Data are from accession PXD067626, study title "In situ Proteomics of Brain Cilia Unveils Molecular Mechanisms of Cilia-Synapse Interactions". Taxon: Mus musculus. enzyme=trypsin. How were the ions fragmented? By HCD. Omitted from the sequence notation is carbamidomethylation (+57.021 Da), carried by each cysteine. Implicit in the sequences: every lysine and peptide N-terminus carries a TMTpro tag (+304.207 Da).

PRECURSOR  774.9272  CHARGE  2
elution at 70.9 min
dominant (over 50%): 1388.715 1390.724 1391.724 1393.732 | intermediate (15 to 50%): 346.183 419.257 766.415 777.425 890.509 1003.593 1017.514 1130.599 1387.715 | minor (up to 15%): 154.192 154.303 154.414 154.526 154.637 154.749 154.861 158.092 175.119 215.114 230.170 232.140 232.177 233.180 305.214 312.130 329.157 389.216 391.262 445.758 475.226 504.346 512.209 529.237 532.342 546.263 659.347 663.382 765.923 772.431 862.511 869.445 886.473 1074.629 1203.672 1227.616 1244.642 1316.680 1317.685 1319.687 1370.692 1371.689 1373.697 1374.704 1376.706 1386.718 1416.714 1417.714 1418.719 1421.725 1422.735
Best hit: NLMNLLAENGR
Confidence: 99%
Mods: only the fixed ones; Formula: C59[13C]7H114N18[15N]2O20S; Calculated mass: 1547.8415 Da; Explained intensity: 38%; Bond coverage: 10 of 10; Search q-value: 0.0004; Protein match: ATP synthase peripheral stalk subunit OSCP, mitochondrial (Atp5po, Q9DB20); Order taken from the database: none
Annotated peaks:
mz,ion
158.09,y1-NH3
175.12,y1
215.11,y2-NH3
232.14,y2
305.21,intact tag
329.16,y3-NH3
346.18,y3
391.26,a1
419.26,b1
475.23,y4
504.35,a2
529.24,y5-NH3
532.34,b2
546.26,y5
659.35,y6
663.38,b3
765.92,precursor-H2O 2+
766.42,precursor-NH3 2+
772.43,y7
777.43,b4
862.51,a5
869.45,y8-NH3
886.47,y8
890.51,b5
1003.59,b6
1017.51,y9
1074.63,b7
1130.60,y10
1203.67,b8